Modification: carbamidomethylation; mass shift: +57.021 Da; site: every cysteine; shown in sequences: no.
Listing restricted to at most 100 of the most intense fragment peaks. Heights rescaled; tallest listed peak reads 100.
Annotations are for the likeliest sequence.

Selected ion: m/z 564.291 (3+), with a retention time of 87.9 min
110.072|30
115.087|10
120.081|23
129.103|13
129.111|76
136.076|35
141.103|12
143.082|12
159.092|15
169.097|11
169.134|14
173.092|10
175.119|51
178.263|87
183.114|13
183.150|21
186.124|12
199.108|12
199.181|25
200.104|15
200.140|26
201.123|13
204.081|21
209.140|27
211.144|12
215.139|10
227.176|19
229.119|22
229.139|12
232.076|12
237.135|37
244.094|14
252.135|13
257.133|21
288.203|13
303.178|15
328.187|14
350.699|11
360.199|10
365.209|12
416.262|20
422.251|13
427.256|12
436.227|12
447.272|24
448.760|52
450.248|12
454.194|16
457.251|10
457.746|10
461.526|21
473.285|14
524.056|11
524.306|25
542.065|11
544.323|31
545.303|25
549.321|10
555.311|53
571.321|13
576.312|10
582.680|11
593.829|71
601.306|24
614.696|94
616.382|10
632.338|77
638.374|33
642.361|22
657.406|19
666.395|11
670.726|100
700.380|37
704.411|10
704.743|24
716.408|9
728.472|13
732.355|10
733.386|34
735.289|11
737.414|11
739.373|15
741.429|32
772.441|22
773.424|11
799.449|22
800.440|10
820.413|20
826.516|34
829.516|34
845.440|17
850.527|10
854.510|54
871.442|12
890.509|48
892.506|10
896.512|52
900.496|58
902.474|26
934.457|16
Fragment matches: {"y1": 175.119, "y2": 303.178, "y3": 416.262, "y4": 545.303, "y5": 632.338, "y6": 733.386, "y7": 820.413, "y8": 934.457, "b2": 211.144, "b4": 447.272, "b7": 871.442, "b7++": 436.227, "y12-NH3++": 732.355, "a2": 183.150, "immonium H": 110.072, "immonium F": 120.081, "immonium Y": 136.076}
First choice: PIVHFYNSTSELQR - confident, 99%
Chemical formula: C76H115N21O23
Monoisotopic mass: 1689.8475 Da
Backbone bonds with an ion: 10 of 13
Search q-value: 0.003
Protein match: 2-isopropylmalate synthase (leuA2, Q2K5Q2)

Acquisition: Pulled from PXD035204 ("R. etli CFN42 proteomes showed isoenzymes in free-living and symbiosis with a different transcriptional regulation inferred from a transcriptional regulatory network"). The sample comes from Rhizobium etli CFN 42. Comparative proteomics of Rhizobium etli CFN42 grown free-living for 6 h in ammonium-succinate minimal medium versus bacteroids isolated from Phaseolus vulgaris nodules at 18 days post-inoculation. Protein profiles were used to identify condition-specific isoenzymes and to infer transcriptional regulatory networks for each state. Conditions of this sample: strain: CFN42; material: free-living cells; setting: free-living culture; time: 6 h growth; medium: minimal medium with ammonium chloride and succinate. Peptides were generated by digestion with trypsin. Instrument: LTQ, HCD.